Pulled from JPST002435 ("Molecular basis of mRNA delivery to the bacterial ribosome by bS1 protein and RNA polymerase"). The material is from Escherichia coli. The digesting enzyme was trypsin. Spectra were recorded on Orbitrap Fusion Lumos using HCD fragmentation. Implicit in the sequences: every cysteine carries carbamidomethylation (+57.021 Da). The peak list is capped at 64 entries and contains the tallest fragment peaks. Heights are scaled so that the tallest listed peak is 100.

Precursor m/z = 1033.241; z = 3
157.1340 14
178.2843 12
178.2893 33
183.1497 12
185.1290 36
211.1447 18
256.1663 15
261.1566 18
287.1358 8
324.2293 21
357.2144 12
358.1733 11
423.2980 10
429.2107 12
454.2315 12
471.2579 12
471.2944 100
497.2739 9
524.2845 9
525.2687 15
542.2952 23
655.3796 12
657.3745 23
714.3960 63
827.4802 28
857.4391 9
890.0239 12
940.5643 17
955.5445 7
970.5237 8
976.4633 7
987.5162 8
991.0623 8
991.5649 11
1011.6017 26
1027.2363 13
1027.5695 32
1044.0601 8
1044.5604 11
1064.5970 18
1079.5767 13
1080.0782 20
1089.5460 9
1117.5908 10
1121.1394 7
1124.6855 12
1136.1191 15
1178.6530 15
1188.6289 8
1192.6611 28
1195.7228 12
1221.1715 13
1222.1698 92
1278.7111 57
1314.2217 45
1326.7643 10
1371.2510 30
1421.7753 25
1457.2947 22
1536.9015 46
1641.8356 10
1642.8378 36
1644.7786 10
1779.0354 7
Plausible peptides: {"IAATNAISDIFAMGGKPIMAIAILGWPINK": "very strong"}
Molecular formula: C143H233N35O37S2; Calculated monoisotopic mass: 3096.6868 Da; Backbone bonds with an ion: 23 of 29; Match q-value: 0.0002; Taxon: Escherichia coli
Assigned peaks:
| m/z | ion |
|---|---|
| 157.1340 | a2 |
| 183.1497 | int. PI-CO |
| 185.1290 | b2 |
| 211.1447 | int. PI |
| 256.1663 | b3 |
| 261.1566 | y2 |
| 287.1358 | int. ATN |
| 357.2144 | b4 |
| 358.1733 | int. AATN |
| 454.2315 | b5-NH3 |
| 471.2579 | b5 |
| 471.2944 | y4 |
| 524.2845 | b6-H2O |
| 525.2687 | b6-NH3 |
| 542.2952 | b6 |
| 655.3796 | b7 |
| 657.3745 | y5 |
| 714.3960 | y6 |
| 827.4802 | y7 |
| 857.4391 | b9 |
| 890.0239 | y17^2 |
| 940.5643 | y8 |
| 955.5445 | y18^2 |
| 970.5237 | b10 |
| 987.5162 | b20^2 |
| 991.0623 | y19^2 |
| 991.5649 | y19^2 M+1 |
| 1011.6017 | y9 |
| 1027.2363 | precursor-H2O^3 |
| 1027.5695 | precursor-NH3^3 |
| 1044.0601 | b21^2 |
| 1044.5604 | b21^2 M+1 |
| 1064.5970 | y20^2 |
| 1079.5767 | b22^2 |
| 1080.0782 | b22^2 M+1 |
| 1117.5908 | b11 |
| 1121.1394 | y21^2 |
| 1124.6855 | y10 |
| 1136.1191 | b23^2 |
| 1178.6530 | y22^2 |
| 1188.6289 | b12 |
| 1192.6611 | b24^2 |
| 1195.7228 | y11 |
| 1221.1715 | b25^2 |
| 1222.1698 | y23^2 |
| 1278.7111 | y24^2 |
| 1314.2217 | b26^2 |
| 1326.7643 | y12 |
| 1371.2510 | y26^2 |
| 1421.7753 | y27^2 |
| 1457.2947 | y28^2 |
| 1536.9015 | y14 |
| 1641.8356 | b17-NH3 |
| 1779.0354 | y17 |